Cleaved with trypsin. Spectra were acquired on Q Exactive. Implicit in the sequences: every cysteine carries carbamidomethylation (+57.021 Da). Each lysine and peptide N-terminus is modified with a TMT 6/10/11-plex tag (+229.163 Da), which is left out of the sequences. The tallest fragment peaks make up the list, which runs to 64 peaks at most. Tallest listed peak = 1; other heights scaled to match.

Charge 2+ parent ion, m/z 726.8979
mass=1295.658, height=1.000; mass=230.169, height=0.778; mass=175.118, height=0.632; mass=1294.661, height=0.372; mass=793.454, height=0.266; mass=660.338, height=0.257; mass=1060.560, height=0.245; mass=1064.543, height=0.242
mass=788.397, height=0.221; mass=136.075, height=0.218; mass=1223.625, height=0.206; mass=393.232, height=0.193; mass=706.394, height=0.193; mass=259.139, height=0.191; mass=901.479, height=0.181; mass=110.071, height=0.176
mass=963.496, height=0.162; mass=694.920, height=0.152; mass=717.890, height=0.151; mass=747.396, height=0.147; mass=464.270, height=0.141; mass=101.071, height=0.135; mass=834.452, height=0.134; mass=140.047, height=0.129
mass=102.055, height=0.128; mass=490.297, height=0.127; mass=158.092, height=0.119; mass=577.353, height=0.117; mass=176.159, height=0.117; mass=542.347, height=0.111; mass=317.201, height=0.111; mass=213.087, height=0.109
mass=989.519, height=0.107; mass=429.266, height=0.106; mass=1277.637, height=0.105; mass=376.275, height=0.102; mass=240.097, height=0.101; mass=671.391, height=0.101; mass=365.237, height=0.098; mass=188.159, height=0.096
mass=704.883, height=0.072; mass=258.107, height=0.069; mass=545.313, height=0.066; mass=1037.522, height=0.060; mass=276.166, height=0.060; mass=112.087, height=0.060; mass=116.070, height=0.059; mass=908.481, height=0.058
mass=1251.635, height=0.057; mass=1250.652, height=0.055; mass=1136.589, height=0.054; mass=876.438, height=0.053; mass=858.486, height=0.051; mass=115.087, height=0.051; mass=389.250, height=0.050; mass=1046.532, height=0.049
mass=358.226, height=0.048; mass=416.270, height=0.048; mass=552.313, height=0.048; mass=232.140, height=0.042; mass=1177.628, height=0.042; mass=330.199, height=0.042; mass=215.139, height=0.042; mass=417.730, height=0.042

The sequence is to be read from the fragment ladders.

The precursor ion at m/z 726.8979 carries charge 2+, so its neutral mass is 1451.781 Da.

y series (read from the C-terminus; start 19.018, water plus a proton):
y1 175.118: +156.100 = R
y2 276.166: +101.048 = T
y3 389.250: +113.084 = L/I
y4 490.297: +101.047 = T
y6 747.396: +257.099 = a gap that fits A + W, or C(+57.02) + P, or E + Q (order open)
y7 876.438: +129.042 = E
y8 989.519: +113.081 = L/I
y9 1060.560: +71.041 = A
Subtracting the last y ion from MH+: 392.23 = Y with the terminal +229.16

We read the b series from the N-terminus, starting from a proton (1.007):
b1 393.232: +392.225 = Y with the terminal +229.16
b2 464.270: +71.038 = A
b3 577.353: +113.083 = L/I
b4 706.394: +129.041 = E
b5 834.452: +128.058 = Q
b6 963.496: +129.044 = E
b7 1064.543: +101.047 = T
b8 1177.628: +113.085 = L/I
End of the b ladder to MH+ - H2O: 257.15 = a gap that fits R + T (order open)

The matched peptide reads YALEQETLTR and has a calculated mass of 1451.782 Da. Caveat: nothing in these steps tells L from I.

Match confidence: 99%
Ions assigned:
Imm-Q: 101.071
Imm-E: 102.055
Imm-R-17: 112.087
Imm-Y: 136.075
y1-17: 158.092
y1: 175.118
tag ion: 230.169
y2-17: 259.139
y2: 276.166
a1: 365.237
y3: 389.250
b1: 393.232
b2: 464.270
y4: 490.297
b3: 577.353
b4: 706.394
precursor-18(2+): 717.890
y6: 747.396
b5: 834.452
y7: 876.438
b6: 963.496
y8: 989.519
b7-18: 1046.532
y9: 1060.560
b7: 1064.543
b8: 1177.628